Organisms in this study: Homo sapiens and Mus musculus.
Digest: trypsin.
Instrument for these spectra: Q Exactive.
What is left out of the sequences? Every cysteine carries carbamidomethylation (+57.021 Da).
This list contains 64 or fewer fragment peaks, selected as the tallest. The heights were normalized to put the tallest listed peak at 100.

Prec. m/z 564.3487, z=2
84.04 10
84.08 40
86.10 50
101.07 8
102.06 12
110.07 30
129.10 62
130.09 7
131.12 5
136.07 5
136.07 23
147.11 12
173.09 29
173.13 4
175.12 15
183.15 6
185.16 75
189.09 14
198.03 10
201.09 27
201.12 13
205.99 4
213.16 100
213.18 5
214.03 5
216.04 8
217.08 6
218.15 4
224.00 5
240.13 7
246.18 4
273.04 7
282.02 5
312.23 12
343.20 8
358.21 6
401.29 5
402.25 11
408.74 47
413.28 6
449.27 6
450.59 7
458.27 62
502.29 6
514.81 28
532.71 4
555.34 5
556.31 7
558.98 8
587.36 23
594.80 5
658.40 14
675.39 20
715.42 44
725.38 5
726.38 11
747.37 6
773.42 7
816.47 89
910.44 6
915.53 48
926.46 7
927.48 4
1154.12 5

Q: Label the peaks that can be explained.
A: y1 at 175.12; y4 at 402.25; y6 at 587.36; y7 at 658.40; y8 at 715.42; y8 2+ at 358.21; y9 at 816.47; y9 2+ at 408.74; y10 at 915.53; y10 2+ at 458.27; y11 2+ at 514.81; b2 at 213.16; b3 at 312.23; b4 at 413.28; y10-H2O 2+ at 449.27; a2 at 185.16; prec-H2O 2+ at 555.34; internal-VT-CO at 173.13; internal-VT at 201.12; K-NH3 immonium at 84.08; L/I immonium at 86.10

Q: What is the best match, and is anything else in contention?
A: VLVTGAGKGIGR, probability 99%

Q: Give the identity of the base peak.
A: The m/z 213.16 peak is b2, meaning the first 2 residues (VL), charge 1+.